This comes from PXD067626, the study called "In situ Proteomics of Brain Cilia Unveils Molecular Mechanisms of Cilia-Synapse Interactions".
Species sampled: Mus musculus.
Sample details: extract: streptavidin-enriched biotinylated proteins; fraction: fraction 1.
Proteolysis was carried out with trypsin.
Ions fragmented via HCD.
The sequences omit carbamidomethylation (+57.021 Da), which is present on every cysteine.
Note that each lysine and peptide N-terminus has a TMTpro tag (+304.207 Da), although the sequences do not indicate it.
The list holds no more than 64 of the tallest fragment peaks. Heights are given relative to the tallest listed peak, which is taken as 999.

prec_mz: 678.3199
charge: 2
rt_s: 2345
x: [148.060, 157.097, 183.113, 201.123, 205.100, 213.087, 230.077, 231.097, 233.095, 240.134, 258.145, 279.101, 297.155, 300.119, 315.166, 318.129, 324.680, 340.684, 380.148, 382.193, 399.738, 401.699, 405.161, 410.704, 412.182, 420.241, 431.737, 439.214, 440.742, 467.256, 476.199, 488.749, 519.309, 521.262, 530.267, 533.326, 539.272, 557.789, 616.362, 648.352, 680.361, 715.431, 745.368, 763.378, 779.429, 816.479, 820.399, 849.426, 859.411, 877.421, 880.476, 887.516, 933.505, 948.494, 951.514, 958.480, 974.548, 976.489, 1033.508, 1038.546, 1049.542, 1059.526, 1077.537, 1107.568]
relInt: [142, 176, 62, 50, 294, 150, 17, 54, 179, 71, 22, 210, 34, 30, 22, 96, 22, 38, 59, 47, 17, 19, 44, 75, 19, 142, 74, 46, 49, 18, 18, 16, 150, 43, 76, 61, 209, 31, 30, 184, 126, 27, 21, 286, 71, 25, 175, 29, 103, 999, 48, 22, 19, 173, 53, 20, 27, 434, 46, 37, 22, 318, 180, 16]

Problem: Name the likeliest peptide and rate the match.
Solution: {"DVEDGGVTME": "99%"}

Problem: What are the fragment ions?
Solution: 877.42 b_6 | 976.49 b_7 | 1059.53 b_8-18 | 205.10 internal TM-28 | 763.38 b_4 | 279.10 y_2 | 648.35 b_3 | 1077.54 b_8 | 233.10 internal TM | 157.10 internal GV | 820.40 b_5 | 948.49 a_7 | 519.31 b_2 | 420.24 b_1 | 148.06 y_1 | 859.41 b_6-18 | 240.13 internal GVT-18 | 183.11 internal VT-18 | 380.15 y_3 | 201.12 internal VT | 849.43 a_6 | 1049.54 a_8 | 258.15 internal GVT | 315.17 internal GGVT | 745.37 b_4-18 | 958.48 b_7-18 | 230.08 internal DGG

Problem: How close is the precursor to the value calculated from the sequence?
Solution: Calculated m/z 678.3196 implies an error of +0.4 ppm.

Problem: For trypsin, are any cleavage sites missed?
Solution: No site was missed.

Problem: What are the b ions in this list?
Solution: b1, b2, b3, b4, b5, b6, b7 and b8.